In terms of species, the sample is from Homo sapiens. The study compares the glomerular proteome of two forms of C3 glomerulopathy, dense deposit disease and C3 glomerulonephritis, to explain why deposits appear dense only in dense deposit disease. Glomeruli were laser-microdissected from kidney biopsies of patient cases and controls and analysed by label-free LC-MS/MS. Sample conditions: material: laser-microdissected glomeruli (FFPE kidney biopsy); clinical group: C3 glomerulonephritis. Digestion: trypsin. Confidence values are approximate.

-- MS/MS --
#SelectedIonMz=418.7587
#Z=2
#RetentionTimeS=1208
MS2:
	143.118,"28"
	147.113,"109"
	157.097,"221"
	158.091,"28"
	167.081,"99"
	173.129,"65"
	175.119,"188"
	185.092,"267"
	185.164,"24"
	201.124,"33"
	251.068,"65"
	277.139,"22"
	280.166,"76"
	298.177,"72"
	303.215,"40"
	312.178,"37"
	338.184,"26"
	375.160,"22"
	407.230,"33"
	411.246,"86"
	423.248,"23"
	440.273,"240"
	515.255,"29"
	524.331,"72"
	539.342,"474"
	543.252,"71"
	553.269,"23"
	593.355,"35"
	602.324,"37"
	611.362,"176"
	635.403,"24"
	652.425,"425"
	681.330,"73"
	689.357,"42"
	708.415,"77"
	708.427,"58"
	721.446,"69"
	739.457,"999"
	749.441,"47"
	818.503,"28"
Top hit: [+42.0106]-AALHVKR (prob. 55%) / [+42.0106]-AAHLVKR (prob. 20%)
Two adjacent residues could be the other way round.
Measured neutral mass: 835.503 Da
Assignments under the best match:
| m/z | ion |
|---|---|
| 175.12 | y1 |
| 303.22 | y2 |
| 539.34 | y4 |
| 652.43 | y5 |
| 185.09 | b2 |
| 298.18 | b3 |
| 158.09 | y1-17 |
| 635.40 | y5-17 |
| 167.08 | b2-18 |
| 280.17 | b3-18 |
| 157.10 | a2 |